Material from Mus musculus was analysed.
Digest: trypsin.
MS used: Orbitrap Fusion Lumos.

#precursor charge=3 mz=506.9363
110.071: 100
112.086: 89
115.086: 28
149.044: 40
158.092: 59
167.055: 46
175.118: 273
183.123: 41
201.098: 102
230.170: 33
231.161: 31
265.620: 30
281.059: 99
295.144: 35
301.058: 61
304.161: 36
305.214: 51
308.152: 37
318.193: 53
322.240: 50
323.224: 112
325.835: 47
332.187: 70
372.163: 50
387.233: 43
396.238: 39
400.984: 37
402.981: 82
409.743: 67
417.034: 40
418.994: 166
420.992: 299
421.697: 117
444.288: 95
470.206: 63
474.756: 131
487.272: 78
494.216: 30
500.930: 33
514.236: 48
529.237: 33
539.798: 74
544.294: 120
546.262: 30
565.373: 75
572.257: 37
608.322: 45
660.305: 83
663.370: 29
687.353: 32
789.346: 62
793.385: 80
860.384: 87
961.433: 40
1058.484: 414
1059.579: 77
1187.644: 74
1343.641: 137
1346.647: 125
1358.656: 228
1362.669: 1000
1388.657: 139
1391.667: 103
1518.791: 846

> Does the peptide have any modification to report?
Yes. What should be reported: a TMTpro tag on the N-terminus.

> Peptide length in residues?
Its length is 10 residues.

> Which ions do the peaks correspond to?
112.086 imm(R-NH3)
158.092 y1-NH3
175.118 y1
231.161 b1^2
304.161 y2
305.214 intact tag
487.272 b6^2
500.930 p-H2O^3
529.237 y4-NH3
544.294 b7^2
546.262 y4
608.322 b8^2
660.305 y5
789.346 y6
860.384 y7
961.433 y8
1058.484 y9
1518.791 p

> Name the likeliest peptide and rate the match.
#1 (tmtpro)-RPTAENNQER, confident

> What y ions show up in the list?
y1, y2, y4, y5, y6, y7, y8 and y9.

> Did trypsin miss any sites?
None.